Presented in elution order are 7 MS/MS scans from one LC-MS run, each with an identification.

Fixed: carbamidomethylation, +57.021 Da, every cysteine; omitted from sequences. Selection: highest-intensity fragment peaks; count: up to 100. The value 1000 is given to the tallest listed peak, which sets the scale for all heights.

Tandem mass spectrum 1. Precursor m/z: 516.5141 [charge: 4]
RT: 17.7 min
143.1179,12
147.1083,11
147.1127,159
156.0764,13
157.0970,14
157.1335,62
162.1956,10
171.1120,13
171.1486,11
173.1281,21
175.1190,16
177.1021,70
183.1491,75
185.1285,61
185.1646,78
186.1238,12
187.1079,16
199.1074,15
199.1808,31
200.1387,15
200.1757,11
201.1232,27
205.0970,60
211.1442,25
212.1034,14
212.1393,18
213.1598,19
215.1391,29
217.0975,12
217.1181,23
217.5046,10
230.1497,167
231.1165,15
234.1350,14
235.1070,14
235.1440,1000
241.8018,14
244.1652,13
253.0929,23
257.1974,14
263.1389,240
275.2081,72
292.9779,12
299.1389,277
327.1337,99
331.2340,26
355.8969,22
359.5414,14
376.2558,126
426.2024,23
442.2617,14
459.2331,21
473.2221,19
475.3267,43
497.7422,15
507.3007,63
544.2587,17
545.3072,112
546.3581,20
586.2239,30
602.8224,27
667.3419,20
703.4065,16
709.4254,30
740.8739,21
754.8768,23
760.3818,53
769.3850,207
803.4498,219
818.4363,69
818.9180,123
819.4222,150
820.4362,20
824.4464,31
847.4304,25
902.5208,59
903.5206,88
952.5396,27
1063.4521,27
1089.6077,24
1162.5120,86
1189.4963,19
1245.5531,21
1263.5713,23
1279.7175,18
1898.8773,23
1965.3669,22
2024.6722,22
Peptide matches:
- VYYVGFEDHKDYAVTKK at M+1 (99%)
PTMs: none
Chemical formula: C97H140N22O28
Bond coverage: 15 of 16
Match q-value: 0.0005
Protein: Cys/Met metabolism PLP-dependent enzyme (mccB, C7GD73)
Fragment annotation: a2 = 235.1440, internal YY-CO = 299.1389, b2 = 263.1389, y13++ = 769.3850, internal TK = 230.1497, y1 = 147.1127, y14++ M+1 = 819.4222, y3 = 376.2558, y14++ = 818.9180, y9++ = 545.3072, internal YY = 327.1337, y2 = 275.2081, internal GF-CO = 177.1021, internal GF = 205.0970, y13-H2O++ = 760.3818, y4 = 475.3267, y7 = 824.4464, y6 = 709.4254, y10++ = 602.8224, internal VT = 201.1232, y8 = 952.5396, y9 = 1089.6077, b16-NH3 = 1898.8773, internal DH = 253.0929, b3 = 426.2024, y12++ = 740.8739, internal VT-CO = 173.1281, y5 = 546.3581, y11++ = 667.3419, internal TK-H2O = 212.1393, internal YA = 235.1070, y2-H2O = 257.1974, internal VG = 157.0970, internal AV = 171.1120, internal AV-CO = 143.1179

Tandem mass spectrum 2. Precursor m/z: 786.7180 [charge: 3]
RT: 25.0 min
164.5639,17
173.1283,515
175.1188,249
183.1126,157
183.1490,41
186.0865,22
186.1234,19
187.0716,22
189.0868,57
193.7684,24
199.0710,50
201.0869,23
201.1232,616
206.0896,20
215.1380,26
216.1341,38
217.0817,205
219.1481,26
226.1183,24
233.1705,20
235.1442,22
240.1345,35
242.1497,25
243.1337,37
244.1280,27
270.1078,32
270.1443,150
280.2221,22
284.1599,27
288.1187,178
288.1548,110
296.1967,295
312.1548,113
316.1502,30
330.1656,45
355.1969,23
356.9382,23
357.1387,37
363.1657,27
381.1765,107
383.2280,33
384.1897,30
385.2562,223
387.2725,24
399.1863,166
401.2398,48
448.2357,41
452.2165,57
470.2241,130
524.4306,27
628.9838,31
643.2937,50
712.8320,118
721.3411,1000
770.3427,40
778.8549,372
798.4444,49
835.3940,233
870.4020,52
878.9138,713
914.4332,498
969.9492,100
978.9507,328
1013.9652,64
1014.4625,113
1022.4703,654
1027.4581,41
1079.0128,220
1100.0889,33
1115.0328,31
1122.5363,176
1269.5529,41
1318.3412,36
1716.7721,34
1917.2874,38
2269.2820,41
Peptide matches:
- LSLSEASLDGVTCEHCGRPIR at M+1 (99%)
PTMs: only the fixed ones
Chemical formula: C96H161N31O34S2
Bond coverage: 13 of 20
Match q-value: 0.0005
Fragment annotation: y12++ = 721.3411, y15++ = 878.9138, y18++ = 1022.4703, b2 = 201.1232, a2 = 173.1283, y16++ = 914.4332, y13++ = 778.8549, y17++ = 978.9507, b3-H2O = 296.1967, y1 = 175.1188, y14++ = 835.3940, y3 = 385.2562, y19++ = 1079.0128, internal SE = 217.0817, internal SEA = 288.1187, y20++ = 1122.5363, b2-H2O = 183.1126, internal SLS-H2O = 270.1443, y12-NH3++ = 712.8320, y18-NH3++ M+1 = 1014.4625, internal LSE-H2O = 312.1548, internal SLS = 288.1548, y17-H2O++ = 969.9492, y18-NH3++ = 1013.9652, internal SE-CO = 189.0868, y15-NH3++ = 870.4020, internal SE-H2O = 199.0710, y10++ = 643.2937, b4 = 401.2398, internal LSE = 330.1656, y7++ = 448.2357, y13-NH3++ = 770.3427, b4-H2O = 383.2280, internal SEA-H2O = 270.1078, internal SLD = 316.1502, internal EA = 201.0869

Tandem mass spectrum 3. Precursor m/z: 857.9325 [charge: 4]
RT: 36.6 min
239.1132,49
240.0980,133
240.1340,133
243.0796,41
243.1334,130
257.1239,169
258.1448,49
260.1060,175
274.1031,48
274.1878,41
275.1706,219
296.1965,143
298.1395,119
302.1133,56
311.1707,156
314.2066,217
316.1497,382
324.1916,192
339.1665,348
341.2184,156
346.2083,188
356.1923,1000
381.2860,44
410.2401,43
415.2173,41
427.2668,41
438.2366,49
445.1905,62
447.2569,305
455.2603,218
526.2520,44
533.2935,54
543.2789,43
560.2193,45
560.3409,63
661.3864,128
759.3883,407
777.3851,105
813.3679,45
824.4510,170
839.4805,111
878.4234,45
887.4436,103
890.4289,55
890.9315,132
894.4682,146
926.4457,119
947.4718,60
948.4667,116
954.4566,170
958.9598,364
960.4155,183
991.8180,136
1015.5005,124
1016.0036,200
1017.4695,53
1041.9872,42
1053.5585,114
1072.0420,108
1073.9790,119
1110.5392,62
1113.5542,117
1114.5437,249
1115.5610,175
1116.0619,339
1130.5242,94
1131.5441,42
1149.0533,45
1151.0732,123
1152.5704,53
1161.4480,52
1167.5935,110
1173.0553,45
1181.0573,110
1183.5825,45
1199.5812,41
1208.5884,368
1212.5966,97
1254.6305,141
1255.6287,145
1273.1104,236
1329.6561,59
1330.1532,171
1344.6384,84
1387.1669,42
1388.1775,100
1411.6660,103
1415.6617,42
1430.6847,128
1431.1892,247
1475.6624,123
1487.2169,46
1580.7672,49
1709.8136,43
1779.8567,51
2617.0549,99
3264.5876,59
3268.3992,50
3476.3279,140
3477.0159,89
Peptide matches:
- VQQVLSDLEDASLIHAESTHSNTQYTITAAGK at M+1 (99%)
PTMs: none
Chemical formula: C146H235N41O54
Bond coverage: 22 of 31
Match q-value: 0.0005
Protein: DUF4364 domain-containing protein (RIL182_02980, C7GA80)
Fragment annotation: b3 = 356.1923, internal LSD = 316.1497, y23++ = 1208.5884, y18++ = 958.9598, b3-NH3 = 339.1665, y21++ M+1 = 1116.0619, y5 = 447.2569, y27++ M+1 = 1431.1892, y24++ = 1273.1104, y3 = 275.1706, b4 = 455.2603, internal SLI = 314.2066, y19++ M+1 = 1016.0036, y4 = 346.2083, y21++ = 1115.5610, y25++ M+1 = 1330.1532, y8 = 824.4510, internal QQ = 257.1239, internal QVL = 341.2184, y12 M+1 = 1255.6287, internal SLI-H2O = 296.1965, y12 = 1254.6305, y28+++ = 991.8180, y17++ M+1 = 890.9315, internal LE = 243.1334, y7 = 661.3864, y27++ = 1430.6847, y19++ = 1015.5005, y22++ = 1151.0732, internal LSD-H2O = 298.1395, y10 = 1053.5585, y11 = 1167.5935, y20++ = 1072.0420, y6 = 560.3409, internal SDLE = 445.1905, b10-NH3 = 1110.5392, b31-NH3 = 3264.5876, y25++ = 1329.6561, y17++ = 890.4289, y17 = 1779.8567, b4-NH3 = 438.2366, y3-NH3 = 258.1448, internal TH = 239.1132, internal DAS = 274.1031, y28++ = 1487.2169, y26++ = 1387.1669, a4 = 427.2668, y23-H2O++ = 1199.5812, internal VLSD = 415.2173

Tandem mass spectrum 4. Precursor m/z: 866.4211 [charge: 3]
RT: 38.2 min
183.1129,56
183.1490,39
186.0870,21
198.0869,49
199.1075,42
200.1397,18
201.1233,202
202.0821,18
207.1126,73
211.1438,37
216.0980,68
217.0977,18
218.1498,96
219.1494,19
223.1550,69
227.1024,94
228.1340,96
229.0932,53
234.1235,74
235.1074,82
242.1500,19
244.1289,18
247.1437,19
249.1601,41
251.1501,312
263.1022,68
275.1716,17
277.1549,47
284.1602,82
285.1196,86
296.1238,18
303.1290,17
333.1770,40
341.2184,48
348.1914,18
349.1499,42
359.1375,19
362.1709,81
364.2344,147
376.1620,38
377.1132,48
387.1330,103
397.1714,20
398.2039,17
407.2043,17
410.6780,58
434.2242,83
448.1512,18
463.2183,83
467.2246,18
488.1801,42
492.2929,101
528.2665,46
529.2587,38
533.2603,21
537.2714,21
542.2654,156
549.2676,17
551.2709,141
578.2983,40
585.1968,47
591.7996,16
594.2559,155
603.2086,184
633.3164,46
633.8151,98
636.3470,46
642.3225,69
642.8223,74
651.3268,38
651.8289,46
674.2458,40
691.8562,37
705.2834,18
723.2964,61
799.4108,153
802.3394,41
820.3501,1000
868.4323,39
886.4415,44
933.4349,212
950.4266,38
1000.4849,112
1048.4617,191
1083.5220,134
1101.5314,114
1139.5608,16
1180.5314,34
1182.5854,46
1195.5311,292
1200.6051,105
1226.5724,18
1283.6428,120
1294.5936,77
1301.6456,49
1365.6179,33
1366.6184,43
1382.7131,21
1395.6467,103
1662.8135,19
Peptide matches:
- LHLQSGYSNTVTVFDIPECTDAK at M+2 (99%)
PTMs: only the fixed ones
Chemical formula: C113H175N29O39S
Bond coverage: 19 of 22
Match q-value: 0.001
Fragment annotation: y7 = 820.3501, b2 = 251.1501, y10 = 1195.5311, y8 = 933.4349, y2-NH3 = 201.1233, y9 = 1048.4617, internal PECTD = 603.2086, b10-H2O++ = 542.2654, y5 = 594.2559, b7 = 799.4108, b3 = 364.2344, b10++ = 551.2709, b10-H2O = 1083.5220, b12-H2O = 1283.6428, b10 = 1101.5314, b9 = 1000.4849, b11 = 1200.6051, y12 = 1395.6467, internal PEC = 387.1330, b4 = 492.2929, y2 = 218.1498, internal PE = 227.1024, internal SNT-H2O = 285.1196, y4 = 434.2242, internal TVFD = 463.2183, internal FD-CO = 235.1074, internal VFD = 362.1709, y11 = 1294.5936, b12-H2O++ M+1 = 642.8223, a2 = 223.1550, b12-H2O++ = 642.3225, internal QS = 216.0980, internal FD = 263.1022, y6 = 723.2964, y7++ = 410.6780, internal QS-H2O = 198.0869, b12 = 1301.6456, internal CTD = 377.1132, b11-H2O = 1182.5854, b12++ M+1 = 651.8289, b6 = 636.3470, b8 = 886.4415, internal PE-CO = 199.1075, internal PECT = 488.1801, y7-H2O = 802.3394, y3 = 333.1770, internal PECTDA = 674.2458, b8-H2O = 868.4323, internal IP-CO = 183.1490, b12++ = 651.3268, b13-H2O++ = 691.8562, internal IP = 211.1438, b13-H2O = 1382.7131, internal VF-CO = 219.1494, internal LQ = 242.1500, b15 = 1662.8135, internal VF = 247.1437, internal TVF = 348.1914, internal CTDA = 448.1512, y6-H2O = 705.2834, internal SN = 202.0821, y2-H2O = 200.1397, y8++ = 467.2246, internal SNT = 303.1290, b11-H2O++ = 591.7996

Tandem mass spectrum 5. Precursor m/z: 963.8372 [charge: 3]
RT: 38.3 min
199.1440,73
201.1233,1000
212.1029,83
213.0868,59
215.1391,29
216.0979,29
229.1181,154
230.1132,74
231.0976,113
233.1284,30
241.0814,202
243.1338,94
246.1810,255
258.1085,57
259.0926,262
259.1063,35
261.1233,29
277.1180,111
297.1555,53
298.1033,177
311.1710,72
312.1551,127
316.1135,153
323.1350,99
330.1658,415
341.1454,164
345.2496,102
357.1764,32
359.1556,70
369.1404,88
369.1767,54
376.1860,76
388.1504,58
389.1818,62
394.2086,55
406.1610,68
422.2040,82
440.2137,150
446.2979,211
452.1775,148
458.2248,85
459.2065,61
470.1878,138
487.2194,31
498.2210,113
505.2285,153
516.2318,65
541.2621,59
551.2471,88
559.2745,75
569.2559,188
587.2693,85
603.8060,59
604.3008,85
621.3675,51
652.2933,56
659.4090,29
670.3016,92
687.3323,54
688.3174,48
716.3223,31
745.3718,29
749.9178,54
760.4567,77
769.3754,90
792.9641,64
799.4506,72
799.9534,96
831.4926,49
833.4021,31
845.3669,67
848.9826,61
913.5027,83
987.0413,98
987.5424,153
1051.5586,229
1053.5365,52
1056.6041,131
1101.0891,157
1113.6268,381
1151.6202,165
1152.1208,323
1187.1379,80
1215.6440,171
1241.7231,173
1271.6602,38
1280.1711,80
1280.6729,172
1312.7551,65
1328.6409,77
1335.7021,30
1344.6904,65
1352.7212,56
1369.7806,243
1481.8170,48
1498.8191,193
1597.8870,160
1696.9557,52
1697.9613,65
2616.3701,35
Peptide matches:
- SLEEGATVEFEVVEGAKGPQATNVTVVK at M+1 (99%)
PTMs: none
Chemical formula: C126H206N32O45
Bond coverage: 23 of 27
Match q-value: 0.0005
Protein: Cold shock protein CspA (cspA_1, C7GDT1)
Fragment annotation: b2 = 201.1233, b3 = 330.1658, y11 = 1113.6268, y22++ M+1 = 1152.1208, internal EE = 259.0926, y2 = 246.1810, y14 = 1369.7806, y20++ = 1051.5586, y4 = 446.2979, internal EE-H2O = 241.0814, y15 = 1498.8191, b6-H2O = 569.2559, internal EEG-H2O = 298.1033, y12 = 1241.7231, y25++ M+1 = 1280.6729, y24++ = 1215.6440, y22++ = 1151.6202, y16 = 1597.8870, y21++ = 1101.0891, internal VE = 229.1181, internal EEG = 316.1135, internal VEFE = 505.2285, y19++ M+1 = 987.5424, y10 = 1056.6041, b3-H2O = 312.1551, internal EE-CO = 231.0976, b5-H2O = 498.2210, internal EF = 277.1180, y3 = 345.2496, y19++ = 987.0413, y16++ M+1 = 799.9534, internal LE = 243.1338, b7-H2O = 670.3016, b8-H2O = 769.3754, b6 = 587.2693, y18++ = 913.5027, internal GAT-H2O = 212.1029, y23++ = 1187.1379, y25++ = 1280.1711, y7 = 760.4567, internal VEF = 376.1860, a6 = 559.2745, internal GAT = 230.1132, internal VV = 199.1440, y16++ = 799.4506, internal EGAT = 359.1556, internal EFE = 406.1610, y17 M+1 = 1697.9613, b5 = 516.2318, y13 = 1312.7551, y26++ = 1344.6904, b4 = 459.2065, y17++ = 848.9826, internal EFE-H2O = 388.1504, internal EGA = 258.1085, y15++ = 749.9178, internal PQA = 297.1555, y17 = 1696.9557, y12++ = 621.3675, y8 = 831.4926, b7 = 688.3174, y25-NH3++ = 1271.6602, internal EF-H2O = 259.1063, internal VEGA = 357.1764, y4-NH3++ = 215.1391, internal TN = 216.0979, y6 = 659.4090

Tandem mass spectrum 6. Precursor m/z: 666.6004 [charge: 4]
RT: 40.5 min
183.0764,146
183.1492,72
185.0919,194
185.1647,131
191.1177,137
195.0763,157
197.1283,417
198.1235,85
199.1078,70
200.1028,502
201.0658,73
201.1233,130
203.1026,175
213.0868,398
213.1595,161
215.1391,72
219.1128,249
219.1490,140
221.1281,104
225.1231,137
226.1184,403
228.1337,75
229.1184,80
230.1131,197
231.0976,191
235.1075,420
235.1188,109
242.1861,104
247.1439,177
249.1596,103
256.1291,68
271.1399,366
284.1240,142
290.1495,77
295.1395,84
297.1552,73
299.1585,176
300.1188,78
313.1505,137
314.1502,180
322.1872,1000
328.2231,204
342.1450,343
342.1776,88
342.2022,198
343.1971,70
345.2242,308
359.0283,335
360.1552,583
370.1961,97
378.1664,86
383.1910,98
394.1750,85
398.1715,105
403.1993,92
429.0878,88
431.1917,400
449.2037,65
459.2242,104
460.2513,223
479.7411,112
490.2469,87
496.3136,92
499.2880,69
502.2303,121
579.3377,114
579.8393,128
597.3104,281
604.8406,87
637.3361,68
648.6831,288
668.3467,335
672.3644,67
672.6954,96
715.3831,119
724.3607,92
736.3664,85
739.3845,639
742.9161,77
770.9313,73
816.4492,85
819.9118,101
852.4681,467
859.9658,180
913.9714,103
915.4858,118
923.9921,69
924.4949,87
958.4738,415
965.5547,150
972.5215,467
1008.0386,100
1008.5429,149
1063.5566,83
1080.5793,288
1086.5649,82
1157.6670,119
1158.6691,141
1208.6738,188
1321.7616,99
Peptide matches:
- ETFAAQAPQSFYLKDIIAAHDAVR at M+1 (98%)
PTMs: none
Chemical formula: C121H184N32O36
Bond coverage: 19 of 23
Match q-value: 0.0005
Protein: Putative 2-C-methyl-D-erythritol 4-phosphate cytidylyltransferase (tarI, C7G9G5)
Fragment annotation: y7 = 739.3845, b3-H2O = 360.1552, y8 = 852.4681, y17++ = 972.5215, b4-H2O = 431.1917, b2-H2O = 213.0868, internal AAQ = 271.1399, y6 = 668.3467, y3 = 345.2242, y17+++ = 648.6831, y10 = 1080.5793, y5 = 597.3104, y4 = 460.2513, internal DII = 342.2022, b2 = 231.0976, y11 = 1208.6738, y15++ = 859.9658, y5++ = 299.1585, a2 = 203.1026, y9 = 965.5547, y18++ M+1 = 1008.5429, internal PQS = 313.1505, b5-H2O = 502.2303, y16-NH3++ = 915.4858, internal SFY = 398.1715, y18++ = 1008.0386, y12 = 1321.7616, y7++ = 370.1961, y18+++ M+1 = 672.6954, internal AAQA = 342.1776, y11++ = 604.8406, y16++ M+1 = 924.4949, b3 = 378.1664, y14++ = 816.4492, internal PQSFYL = 736.3664, internal PQS-H2O = 295.1395, y10-NH3 = 1063.5566, y13++ = 742.9161, internal FAA = 290.1495, internal QAP = 297.1552, y16++ = 923.9921, y18+++ = 672.3644, b4 = 449.2037

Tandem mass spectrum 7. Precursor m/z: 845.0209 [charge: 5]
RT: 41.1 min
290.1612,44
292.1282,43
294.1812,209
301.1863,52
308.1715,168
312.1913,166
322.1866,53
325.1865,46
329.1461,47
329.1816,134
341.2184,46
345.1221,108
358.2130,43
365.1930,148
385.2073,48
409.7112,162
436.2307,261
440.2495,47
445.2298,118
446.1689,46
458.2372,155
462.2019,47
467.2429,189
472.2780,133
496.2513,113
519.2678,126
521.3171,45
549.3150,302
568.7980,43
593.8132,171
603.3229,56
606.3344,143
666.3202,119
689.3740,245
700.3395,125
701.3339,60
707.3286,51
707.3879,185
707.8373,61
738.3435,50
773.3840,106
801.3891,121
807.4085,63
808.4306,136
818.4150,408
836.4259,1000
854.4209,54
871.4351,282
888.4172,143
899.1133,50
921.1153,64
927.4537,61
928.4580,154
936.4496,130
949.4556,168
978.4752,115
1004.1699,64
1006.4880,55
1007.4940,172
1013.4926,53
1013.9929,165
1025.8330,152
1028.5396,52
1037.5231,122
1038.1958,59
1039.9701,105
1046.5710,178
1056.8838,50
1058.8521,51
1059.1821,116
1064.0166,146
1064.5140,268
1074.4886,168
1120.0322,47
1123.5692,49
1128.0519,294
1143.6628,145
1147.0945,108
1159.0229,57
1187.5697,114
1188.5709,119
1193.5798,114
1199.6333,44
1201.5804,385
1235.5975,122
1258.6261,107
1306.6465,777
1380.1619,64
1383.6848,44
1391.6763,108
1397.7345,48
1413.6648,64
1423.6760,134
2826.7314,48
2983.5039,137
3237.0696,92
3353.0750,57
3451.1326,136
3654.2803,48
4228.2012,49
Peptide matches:
- AVHGALGTEPLTGAVSM(+15.99)PIFQTATFRHPELGESTGFAYSR at M+1 (99%)
PTMs: oxidation on M17
Chemical formula: C188H287N51O58S
Bond coverage: 25 of 39
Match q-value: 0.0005
Protein: Cys/Met metabolism PLP-dependent enzyme (mccB, C7GD73)
Fragment annotation: b9 = 836.4259, y23++ = 1306.6465, b9-H2O = 818.4150, y21++ = 1201.5804, b6 = 549.3150, y20++ = 1128.0519, y23+++ = 871.4351, y19++ M+1 = 1064.5140, b5 = 436.2307, b8-H2O = 689.3740, internal PLT-H2O = 294.1812, b10++ = 467.2429, b8 = 707.3879, b11 = 1046.5710, b13-H2O++ = 593.8132, y10 = 1074.4886, y25+++ = 949.4556, b3 = 308.1715, internal PLT = 312.1913, y18++ M+1 = 1013.9929, b9-H2O++ = 409.7112, b10-H2O++ = 458.2372, b4 = 365.1930, y19++ = 1064.0166, y8 = 888.4172, b7 = 606.3344, a9 = 808.4306, internal TGAV = 329.1816, y25++ = 1423.6760, y6 = 700.3395, y7 = 801.3891, y11 M+1 = 1188.5709, y29+++ M+1 = 1059.1821, y11 = 1187.5697, y4 = 496.2513, y25-CH4SO++ = 1391.6763, y24++ = 1380.1619, y13 = 1413.6648, y16++ = 927.4537, y18++ = 1013.4926, y13++ = 707.3286, y29+++ = 1058.8521, internal PLTGA = 440.2495, a6 = 521.3171, y39+++ = 1383.6848, b3-H2O = 290.1612, internal PIF = 358.2130

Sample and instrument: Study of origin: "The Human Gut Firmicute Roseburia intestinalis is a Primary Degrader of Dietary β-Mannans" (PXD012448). Sample origin: Roseburia intestinalis L1-82. Sample conditions: strain: L1-82; genome: PRJNA30005; medium: YCFA with 0.5% acetylated galactoglucomannan; time: mid-exponential phase. Proteolysis was carried out with trypsin. Fragmentation: HCD; instrument: Q Exactive.